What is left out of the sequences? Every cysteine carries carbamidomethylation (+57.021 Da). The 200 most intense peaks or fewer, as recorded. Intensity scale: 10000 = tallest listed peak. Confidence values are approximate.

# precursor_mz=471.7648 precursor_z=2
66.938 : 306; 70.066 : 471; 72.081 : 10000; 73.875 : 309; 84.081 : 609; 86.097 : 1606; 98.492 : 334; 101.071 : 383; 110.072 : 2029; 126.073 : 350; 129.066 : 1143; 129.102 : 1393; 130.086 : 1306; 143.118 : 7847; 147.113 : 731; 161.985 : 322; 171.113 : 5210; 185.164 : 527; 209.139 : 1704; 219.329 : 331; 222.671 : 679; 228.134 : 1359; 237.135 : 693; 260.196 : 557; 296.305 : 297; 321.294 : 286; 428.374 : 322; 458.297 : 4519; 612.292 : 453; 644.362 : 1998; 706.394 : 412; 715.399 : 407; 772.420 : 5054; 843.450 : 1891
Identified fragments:
| m/z | ion |
|---|---|
| 70.066 | Imm-P |
| 72.081 | Imm-V |
| 84.081 | Imm-K-NH3 |
| 86.097 | Imm-L/I |
| 101.071 | int(AG-CO) |
| 129.066 | int(AG) |
| 129.102 | y1-H2O |
| 130.086 | y1-NH3 |
| 143.118 | a2 |
| 147.113 | y1 |
| 171.113 | b2 |
| 228.134 | b3 |
| 260.196 | y2 |
| 458.297 | y4 |
| 644.362 | y6 |
| 715.399 | y7 |
| 772.420 | y8 |
| 843.450 | y9 |
Proposed sequence: VAGAGEPTLK - confident
Mods: none | Elemental formula: C41H71N11O14 | Precursor mass error: -3.3 ppm | Share of listed intensity explained: 83% | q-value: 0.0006 | Peptide ends: one end was not made by the enzyme

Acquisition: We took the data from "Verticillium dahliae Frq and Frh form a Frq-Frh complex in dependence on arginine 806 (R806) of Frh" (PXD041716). Sample species: Verticillium dahliae JR2. The study tests whether the clock proteins Frq and Frh of the plant pathogenic fungus Verticillium dahliae form a complex, and whether this depends on arginine 806 of Frh. GFP pull-downs from strains expressing Frh-GFP or Frh(R806H)-GFP were compared with a wild-type control carrying free GFP, in three biological replicates. Sample details: strain: JR2; material: mycelium; medium: simulated xylem medium; time: 2 days; extract: GFP pull-down eluate. Enzyme: trypsin. The experiment used Q Exactive HF as its mass spectrometer. Note that fragments of known charge are reported as if singly charged.